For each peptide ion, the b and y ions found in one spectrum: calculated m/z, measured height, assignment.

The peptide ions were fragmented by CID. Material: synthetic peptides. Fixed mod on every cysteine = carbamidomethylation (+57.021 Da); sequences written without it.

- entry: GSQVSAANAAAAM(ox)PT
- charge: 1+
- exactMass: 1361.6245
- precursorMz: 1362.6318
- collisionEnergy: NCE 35
Product m/z	RA	Annotation
577.265	20	y6
648.302	20	y7
762.345	20	y8
786.374	50	b9
833.382	20	y9
857.411	90	b10
928.448	110	b11
991.451	20	y11
999.485	230	b12
1146.521	999	b13
1218.578	20	y13
1243.574	20	b14
END

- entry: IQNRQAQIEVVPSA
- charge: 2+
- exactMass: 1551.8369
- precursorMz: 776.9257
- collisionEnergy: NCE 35
Product m/z	RA	Annotation
274.140	310	y3
373.208	80	y4
472.277	20	y5
512.294	20	b4
541.291	40	b9 2+
590.825	420	b10 2+
601.319	40	y6
640.353	509	b5
688.886	70	b12 2+
711.390	50	b6
714.403	70	y7
720.384	30	y13 2+
732.402	160	b13 2+
839.448	40	b7
842.462	20	y8
913.499	30	y9
952.532	110	b8
1041.557	10	y10
1081.575	40	b9
1180.643	190	b10
1279.712	999	b11
END

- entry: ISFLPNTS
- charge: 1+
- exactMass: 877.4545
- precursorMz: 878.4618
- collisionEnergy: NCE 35
Product m/z	RA	Annotation
348.192	20	b3
418.193	999	y4
461.276	80	b4
531.277	150	y5
558.329	20	b5
672.372	60	b6
678.346	80	y6
765.378	50	y7
773.419	160	b7
END

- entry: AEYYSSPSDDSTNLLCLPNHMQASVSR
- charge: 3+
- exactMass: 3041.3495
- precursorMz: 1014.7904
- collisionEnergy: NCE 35
Product m/z	RA	Annotation
364.150	40	b3
527.214	20	b4
614.246	20	b5
620.317	20	y11 2+
700.332	20	y12 2+
701.278	80	b6
1000.389	10	b9
1079.504	40	y19 2+
1123.020	30	y20 2+
1171.547	999	y21 2+
1215.063	330	y22 2+
1258.579	400	y23 2+
1340.110	130	y24 2+
1341.576	50	b24 2+
1421.642	40	y25 2+
END

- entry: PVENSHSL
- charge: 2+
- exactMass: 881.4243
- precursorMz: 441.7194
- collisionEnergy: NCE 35
Product m/z	RA	Annotation
132.102	10	y1
197.128	360	b2
219.134	170	y2
326.171	120	b3
332.656	260	b6 2+
356.193	50	y3
376.172	769	b7 2+
393.193	20	y7 2+
527.246	20	b5
557.268	140	y5
664.305	250	b6
686.310	999	y6
751.337	10	b7
785.379	160	y7
END

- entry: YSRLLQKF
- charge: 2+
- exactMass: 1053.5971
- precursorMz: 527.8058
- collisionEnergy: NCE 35
Product m/z	RA	Annotation
166.086	90	y1
251.103	30	b2
294.181	200	y2
381.219	150	b6 2+
402.758	10	y6 2+
407.204	40	b3
422.240	40	y3
445.266	330	b7 2+
446.274	110	y7 2+
520.288	190	b4
535.324	10	y4
633.372	310	b5
648.408	50	y5
761.430	999	b6
804.509	20	y6
889.525	240	b7
END

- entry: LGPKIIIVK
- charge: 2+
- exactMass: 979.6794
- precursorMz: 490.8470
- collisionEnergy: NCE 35
Product m/z	RA	Annotation
147.113	100	y1
171.113	20	b2
246.181	160	y2
357.268	20	y6 2+
359.265	70	y3
368.260	20	b7 2+
396.261	40	b4
405.794	999	y7 2+
417.794	20	b8 2+
434.305	709	y8 2+
472.349	140	y4
509.345	80	b5
585.433	200	y5
622.429	210	b6
713.528	50	y6
735.513	539	b7
810.581	80	y7
834.581	549	b8
867.603	50	y8
END

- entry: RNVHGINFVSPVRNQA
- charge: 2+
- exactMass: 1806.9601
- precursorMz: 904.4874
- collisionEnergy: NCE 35
Product m/z	RA	Annotation
370.220	95	b3
469.751	95	b8 2+
488.258	143	y4
507.279	285	b4
519.286	48	b9 2+
562.802	95	b10 2+
564.300	143	b5
587.326	48	y5
611.328	143	b11 2+
660.862	95	b12 2+
677.384	380	b6
684.379	523	y6
719.881	333	y13 2+
738.913	999	b13 2+
769.415	95	y14 2+
771.411	571	y7
791.427	333	b7
795.934	761	b14 2+
826.437	238	y15 2+
859.964	809	b15 2+
870.479	476	y8
938.495	285	b8
1017.548	476	y9
1037.564	856	b9
1124.596	523	b10
1131.591	428	y10
1244.675	190	y11
1301.696	761	y12
1320.717	333	b12
1438.755	333	y13
1537.823	476	y14
1651.866	285	y15
END

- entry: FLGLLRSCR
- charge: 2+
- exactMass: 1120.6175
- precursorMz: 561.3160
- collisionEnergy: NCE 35
Product m/z	RA	Annotation
175.119	80	y1
261.160	130	b2
289.645	20	y4 2+
318.181	110	b3
335.150	40	y2
346.187	40	y5 2+
394.245	20	b7 2+
402.729	30	y6 2+
422.182	170	y3
431.265	210	b4
474.260	30	b8 2+
487.782	90	y8 2+
544.349	999	b5
578.283	30	y4
691.367	30	y5
700.450	80	b6
787.482	60	b7
804.451	20	y6
861.472	180	y7
947.513	130	b8
974.556	30	y8
END

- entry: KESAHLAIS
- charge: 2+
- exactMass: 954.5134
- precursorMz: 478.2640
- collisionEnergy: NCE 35
Product m/z	RA	Annotation
219.134	60	y2
290.171	10	y3
333.682	30	b6 2+
369.201	360	b7 2+
403.255	50	y4
416.214	30	b4
425.743	999	b8 2+
540.314	10	y5
553.273	50	b5
666.357	60	b6
698.383	20	y7
737.394	190	b7
827.426	50	y8
850.478	10	b8
END

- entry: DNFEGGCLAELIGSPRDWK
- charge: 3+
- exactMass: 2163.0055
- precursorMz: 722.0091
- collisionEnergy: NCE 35
Product m/z	RA	Annotation
230.077	50	b2
333.192	30	y2
377.146	60	b3
423.217	10	y7 2+
506.188	60	b4
636.341	30	y11 2+
692.883	30	y12 2+
701.373	20	y5
772.898	50	y13 2+
801.409	150	y14 2+
829.920	999	y15 2+
894.441	629	y16 2+
916.418	30	b17 2+
967.975	519	y17 2+
END

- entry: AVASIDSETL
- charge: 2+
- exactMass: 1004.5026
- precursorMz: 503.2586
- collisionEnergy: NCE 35
Product m/z	RA	Annotation
171.113	94	b2
233.150	172	y2
242.150	94	b3
329.182	109	b4
362.192	62	y3
442.266	843	b5
449.224	265	y4
557.293	312	b6
564.251	999	y5
644.325	94	b7
677.335	140	y6
764.367	140	y7
773.368	187	b8
835.404	94	y8
874.415	656	b9
END

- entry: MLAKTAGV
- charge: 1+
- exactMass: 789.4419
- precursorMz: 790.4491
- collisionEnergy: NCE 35
Product m/z	RA	Annotation
245.132	40	b2
316.169	150	b3
347.193	10	y4
444.264	350	b4
475.287	230	y5
545.312	619	b5
546.325	350	y6
616.349	999	b6
659.409	30	y7
673.370	589	b7
END

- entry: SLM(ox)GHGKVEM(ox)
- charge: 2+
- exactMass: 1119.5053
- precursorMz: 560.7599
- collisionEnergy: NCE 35
Product m/z	RA	Annotation
166.053	111	y1
201.123	42	b2
295.096	55	y2
348.159	28	b3
358.673	111	y6 2+
387.184	55	y7 2+
394.164	83	y3
405.180	28	b4
413.716	42	b8 2+
460.702	999	y8 2+
478.237	416	b9 2+
517.244	97	y9 2+
522.259	69	y4
542.239	375	b5
579.281	389	y5
599.261	42	b6
716.340	153	y6
727.356	125	b7
773.361	444	y7
826.424	180	b8
920.396	97	y8
955.467	375	b9
END